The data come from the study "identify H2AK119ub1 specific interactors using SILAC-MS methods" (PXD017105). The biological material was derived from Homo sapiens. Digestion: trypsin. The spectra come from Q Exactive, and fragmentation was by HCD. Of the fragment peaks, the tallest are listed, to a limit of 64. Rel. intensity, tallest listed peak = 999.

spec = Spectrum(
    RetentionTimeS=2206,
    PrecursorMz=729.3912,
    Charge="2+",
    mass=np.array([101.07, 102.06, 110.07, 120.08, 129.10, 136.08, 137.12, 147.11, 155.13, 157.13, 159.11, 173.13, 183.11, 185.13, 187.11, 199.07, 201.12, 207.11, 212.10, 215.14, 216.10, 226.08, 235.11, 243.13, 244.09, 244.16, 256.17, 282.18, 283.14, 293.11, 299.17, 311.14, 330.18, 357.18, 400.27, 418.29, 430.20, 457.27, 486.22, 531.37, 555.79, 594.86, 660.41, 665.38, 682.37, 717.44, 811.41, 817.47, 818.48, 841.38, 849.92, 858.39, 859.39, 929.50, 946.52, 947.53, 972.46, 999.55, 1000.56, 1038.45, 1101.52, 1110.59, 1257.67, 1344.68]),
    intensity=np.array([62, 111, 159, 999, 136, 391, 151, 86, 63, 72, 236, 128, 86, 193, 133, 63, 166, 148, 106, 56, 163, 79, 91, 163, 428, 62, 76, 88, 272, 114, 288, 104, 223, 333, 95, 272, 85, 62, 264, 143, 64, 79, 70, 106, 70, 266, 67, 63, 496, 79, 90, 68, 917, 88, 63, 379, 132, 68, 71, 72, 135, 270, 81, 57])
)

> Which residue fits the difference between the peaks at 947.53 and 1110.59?
gap=163.06; residue=tyrosine (Y); residue mass=163.06

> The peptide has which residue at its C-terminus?
K = lysine.

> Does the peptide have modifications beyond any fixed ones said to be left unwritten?
Yes. The peptide carries the following: a heavy SILAC label on R11 and a heavy SILAC label on K12.

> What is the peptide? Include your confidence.
LSFYETGEIPR[+10.0083]K[+8.0142] (confidence 0.99)

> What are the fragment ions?
imm E = 102.06, imm F = 120.08, imm Y = 136.08, y1-H2O = 137.12, y1 = 155.13, a2 = 173.13, b2-H2O = 183.11, b2 = 201.12, b3-H2O = 330.18, y3 = 418.29, y4 = 531.37, y9++ = 555.79, y5 = 660.41, y6 = 717.44, y7 = 818.48, y8 = 947.53, y9 = 1110.59, y11 = 1344.68

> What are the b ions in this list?
b2.

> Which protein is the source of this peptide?
Nucleolar protein 56 (NOP56, O00567), residues 405 to 416.